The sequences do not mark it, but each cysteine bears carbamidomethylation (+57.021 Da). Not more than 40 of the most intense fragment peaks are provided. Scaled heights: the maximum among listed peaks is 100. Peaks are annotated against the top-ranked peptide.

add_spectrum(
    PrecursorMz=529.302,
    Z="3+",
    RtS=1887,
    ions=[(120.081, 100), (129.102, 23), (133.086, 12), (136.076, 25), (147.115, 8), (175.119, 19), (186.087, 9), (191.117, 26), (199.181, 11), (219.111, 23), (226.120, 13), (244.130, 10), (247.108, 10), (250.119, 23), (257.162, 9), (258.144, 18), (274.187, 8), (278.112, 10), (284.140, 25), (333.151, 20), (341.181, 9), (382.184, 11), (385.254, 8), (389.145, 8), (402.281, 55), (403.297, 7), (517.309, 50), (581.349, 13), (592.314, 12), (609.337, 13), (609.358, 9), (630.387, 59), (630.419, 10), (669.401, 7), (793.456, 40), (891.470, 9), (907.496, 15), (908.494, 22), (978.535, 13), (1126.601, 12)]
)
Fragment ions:
147.115  y1
129.102  y1-H2O
257.162  y2-H2O
258.144  y2-NH3
199.181  a2
Proposed peptides:
1. LLNRAETEATLVQK, 60%
Neutral mass: 1584.884 Da

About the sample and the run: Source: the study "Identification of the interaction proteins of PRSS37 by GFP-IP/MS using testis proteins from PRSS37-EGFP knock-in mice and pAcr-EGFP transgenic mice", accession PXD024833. In terms of species, the sample is from Mus musculus. Recorded for this sample: material: testis; genotype: pAcr-EGFP transgenic; extract: anti-GFP immunoprecipitation. Peptides were produced with trypsin as the protease. Measurements were performed with TripleTOF 5600 as the instrument.